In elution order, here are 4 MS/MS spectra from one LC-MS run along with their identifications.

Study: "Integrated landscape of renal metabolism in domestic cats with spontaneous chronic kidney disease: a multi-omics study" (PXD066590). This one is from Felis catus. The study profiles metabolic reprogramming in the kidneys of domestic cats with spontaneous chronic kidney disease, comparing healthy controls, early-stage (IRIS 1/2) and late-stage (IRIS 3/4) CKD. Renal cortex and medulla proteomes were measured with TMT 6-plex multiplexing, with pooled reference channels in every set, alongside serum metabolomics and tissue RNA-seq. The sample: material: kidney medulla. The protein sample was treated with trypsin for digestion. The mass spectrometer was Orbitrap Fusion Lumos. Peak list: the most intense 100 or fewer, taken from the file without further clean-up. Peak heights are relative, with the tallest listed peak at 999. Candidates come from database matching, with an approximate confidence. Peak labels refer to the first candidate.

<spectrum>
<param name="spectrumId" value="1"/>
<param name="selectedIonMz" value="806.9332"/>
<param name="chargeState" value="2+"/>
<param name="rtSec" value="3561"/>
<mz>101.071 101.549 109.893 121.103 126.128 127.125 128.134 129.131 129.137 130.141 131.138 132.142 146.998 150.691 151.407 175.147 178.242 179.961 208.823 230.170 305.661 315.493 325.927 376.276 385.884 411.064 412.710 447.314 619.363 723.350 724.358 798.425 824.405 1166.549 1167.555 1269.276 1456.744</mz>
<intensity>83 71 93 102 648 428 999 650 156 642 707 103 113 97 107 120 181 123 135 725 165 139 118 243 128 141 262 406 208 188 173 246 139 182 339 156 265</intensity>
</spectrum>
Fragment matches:
| m/z | ion |
|---|---|
| 376.28 | y1 +K[+229.1629] |
| 447.31 | y2 +A |
| 619.36 | y4 +GD |
| 723.35 | b5 |
| 824.41 | b6 +T |
| 1166.55 | b10 |
| 798.43 | p-17^2+ |
| 230.17 | intact tag |
| 126.13 | tag reporter |
| 127.13 | tag reporter |
| 128.13 | tag reporter |
| 129.13 | tag reporter |
| 129.14 | tag reporter |
| 130.14 | tag reporter |
| 131.14 | tag reporter |
| 132.14 | tag reporter M+1 |
| 724.36 | b5 M+1 |
Matches: {"[+229.1629]-GSFSDTGLGDAK[+229.1629]": "90%"}
Chemical formula: C64[13C]8H115N15[15N]2O24; Theoretical neutral mass: 1611.8510 Da; Share of listed intensity explained: 70%; Protein match: Thyroid hormone receptor associated protein 3 (THRAP3, A0ABI7YUA9); Residues the ladder does not order: G1-D5, G7-L8, G9-D10

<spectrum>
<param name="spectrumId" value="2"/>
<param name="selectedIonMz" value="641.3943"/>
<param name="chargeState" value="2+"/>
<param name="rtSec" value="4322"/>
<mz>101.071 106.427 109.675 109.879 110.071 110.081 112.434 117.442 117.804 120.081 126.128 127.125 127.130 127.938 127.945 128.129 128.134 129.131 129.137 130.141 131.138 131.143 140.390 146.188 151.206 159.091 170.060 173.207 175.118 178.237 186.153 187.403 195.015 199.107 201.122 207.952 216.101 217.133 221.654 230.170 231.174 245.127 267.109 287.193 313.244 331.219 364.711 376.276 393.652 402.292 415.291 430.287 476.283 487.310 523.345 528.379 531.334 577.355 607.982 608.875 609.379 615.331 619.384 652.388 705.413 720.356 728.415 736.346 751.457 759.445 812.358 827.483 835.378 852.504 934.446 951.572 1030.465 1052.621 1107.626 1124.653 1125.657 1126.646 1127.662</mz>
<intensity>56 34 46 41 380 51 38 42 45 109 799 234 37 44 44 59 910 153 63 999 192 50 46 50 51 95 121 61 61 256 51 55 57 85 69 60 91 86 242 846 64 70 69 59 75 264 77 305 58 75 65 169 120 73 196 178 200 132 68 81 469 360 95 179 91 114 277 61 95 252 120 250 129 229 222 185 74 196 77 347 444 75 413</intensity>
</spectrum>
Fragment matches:
| m/z | ion |
|---|---|
| 376.28 | y1 +K[+229.1629] |
| 523.35 | y2 +F |
| 652.39 | y3 +E |
| 751.46 | y4 +V |
| 852.50 | y5 +T |
| 951.57 | y6 +V |
| 331.22 | b1 +[+229.1629]-T |
| 430.29 | b2 +V |
| 531.33 | b3 +T |
| 759.45 | b5 +VE |
| 402.29 | a2 |
| 120.08 | imm. F |
| 230.17 | intact tag |
| 126.13 | tag reporter |
| 127.13 | tag reporter |
| 127.13 | tag reporter |
| 128.13 | tag reporter |
| 128.13 | tag reporter |
| 129.13 | tag reporter |
| 129.14 | tag reporter |
| 130.14 | tag reporter |
| 131.14 | tag reporter |
| 131.14 | tag reporter |
| 231.17 | intact tag M+1 |
Matches: {"[+229.1629]-TVTVEFK[+229.1629]": "99%"}
Chemical formula: C54[13C]8H102N10[15N]2O16; Theoretical neutral mass: 1280.7746 Da; Share of listed intensity explained: 48%; Protein match: SEC24 homolog C, COPII coat complex component (SEC24C, A0ABI7ZV11); Residues the ladder does not order: none

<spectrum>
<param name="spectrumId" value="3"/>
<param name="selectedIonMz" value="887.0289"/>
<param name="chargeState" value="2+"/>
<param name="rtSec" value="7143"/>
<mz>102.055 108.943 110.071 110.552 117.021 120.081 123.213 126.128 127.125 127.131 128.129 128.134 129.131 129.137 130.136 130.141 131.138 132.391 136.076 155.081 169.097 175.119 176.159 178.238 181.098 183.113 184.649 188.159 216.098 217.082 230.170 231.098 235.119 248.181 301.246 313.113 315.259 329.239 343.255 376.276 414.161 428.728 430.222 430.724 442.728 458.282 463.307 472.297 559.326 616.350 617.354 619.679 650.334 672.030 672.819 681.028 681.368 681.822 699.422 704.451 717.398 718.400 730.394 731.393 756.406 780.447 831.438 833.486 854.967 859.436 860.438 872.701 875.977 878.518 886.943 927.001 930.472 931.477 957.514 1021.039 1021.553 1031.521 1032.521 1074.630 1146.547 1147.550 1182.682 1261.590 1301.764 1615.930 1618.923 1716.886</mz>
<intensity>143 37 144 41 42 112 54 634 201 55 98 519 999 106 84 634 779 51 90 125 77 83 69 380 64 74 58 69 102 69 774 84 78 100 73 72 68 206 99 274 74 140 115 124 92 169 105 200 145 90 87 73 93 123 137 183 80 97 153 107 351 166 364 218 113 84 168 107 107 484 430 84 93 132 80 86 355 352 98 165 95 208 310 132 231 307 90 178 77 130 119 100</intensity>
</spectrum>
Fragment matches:
| m/z | ion |
|---|---|
| 376.28 | y1 +K[+229.1629] |
| 463.31 | y2 +S |
| 704.45 | y4 +LQ |
| 833.49 | y5 +E |
| 1074.63 | y7 +LQ |
| 1301.76 | y9 +VQ |
| 343.26 | b1 +[+229.1629]-L |
| 472.30 | b2 +E |
| 699.42 | b4 +VQ |
| 1182.68 | b8 |
| 315.26 | a1 |
| 878.52 | p-17^2+ |
| 102.06 | imm. E |
| 230.17 | intact tag |
| 126.13 | tag reporter |
| 127.13 | tag reporter |
| 127.13 | tag reporter |
| 128.13 | tag reporter |
| 128.13 | tag reporter |
| 129.13 | tag reporter |
| 129.14 | tag reporter |
| 130.14 | tag reporter |
| 130.14 | tag reporter |
| 131.14 | tag reporter |
Matches: {"[+229.1629]-LEVQLQELQSK[+229.1629]": "90%"}
Chemical formula: C73[13C]8H139N17[15N]2O24; Theoretical neutral mass: 1772.0449 Da; Share of listed intensity explained: 40%; Protein match: Myosin heavy chain 11 (MYH11, A0ABI7XLU1); Residues the ladder does not order: V3-Q4, L5-Q6

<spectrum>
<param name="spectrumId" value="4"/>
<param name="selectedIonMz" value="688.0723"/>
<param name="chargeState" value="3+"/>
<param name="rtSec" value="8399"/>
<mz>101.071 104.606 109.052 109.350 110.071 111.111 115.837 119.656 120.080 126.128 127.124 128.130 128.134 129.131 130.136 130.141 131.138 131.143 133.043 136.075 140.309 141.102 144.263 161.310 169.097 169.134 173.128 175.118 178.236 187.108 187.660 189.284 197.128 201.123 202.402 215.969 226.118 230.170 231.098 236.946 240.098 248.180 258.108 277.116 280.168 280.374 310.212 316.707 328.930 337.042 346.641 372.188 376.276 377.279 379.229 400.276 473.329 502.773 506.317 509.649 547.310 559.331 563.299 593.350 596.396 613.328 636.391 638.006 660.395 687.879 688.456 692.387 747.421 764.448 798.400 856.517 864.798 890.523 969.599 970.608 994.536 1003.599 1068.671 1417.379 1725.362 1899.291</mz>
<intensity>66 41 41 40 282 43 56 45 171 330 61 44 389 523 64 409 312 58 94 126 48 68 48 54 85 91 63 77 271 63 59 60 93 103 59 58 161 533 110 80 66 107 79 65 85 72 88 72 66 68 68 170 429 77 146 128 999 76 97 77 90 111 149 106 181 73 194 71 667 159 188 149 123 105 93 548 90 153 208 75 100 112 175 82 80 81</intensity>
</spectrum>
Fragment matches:
| m/z | ion |
|---|---|
| 376.28 | y1 +K[+229.1629] |
| 473.33 | y2 +P |
| 636.39 | y3 +Y |
| 764.45 | y4 +Q |
| 994.54 | y6 +TE |
| 547.31 | b3 +[+229.1629]-M[+15.9949]LG |
| 660.40 | b4 +I |
| 856.52 | b6 +PV |
| 969.60 | b7 +I |
| 1068.67 | b8 +V |
| 747.42 | y4-17 |
| 596.40 | b4-64 |
| 310.21 | internal IPV |
| 101.07 | imm. Q |
| 136.08 | imm. Y |
| 230.17 | intact tag |
| 126.13 | tag reporter |
| 127.12 | tag reporter |
| 128.13 | tag reporter |
| 128.13 | tag reporter |
| 129.13 | tag reporter |
| 130.14 | tag reporter |
| 130.14 | tag reporter |
| 131.14 | tag reporter |
| 131.14 | tag reporter |
| 377.28 | y1 M+1 |
| 970.61 | b7 M+1 |
Matches: {"[+229.1629]-M[+15.9949]LGIPVIVTEQYPK[+229.1629]": "99%"}
Chemical formula: C90[13C]8H162N18[15N]2O25S; Theoretical neutral mass: 2061.1950 Da; Share of listed intensity explained: 55%; Protein match: Isochorismatase domain-containing protein 1 (ISOC1, A0ABI7Y884); Residues the ladder does not order: M1-G3, P5-V6, T9-E10
Probable co-eluting peptide: [+229.1629]-IYSPLSLPQQ, charge 2, m/z 687.90; its peaks: y3 372.19, b2 506.32, b3 593.35, b6 890.52, b7 1003.60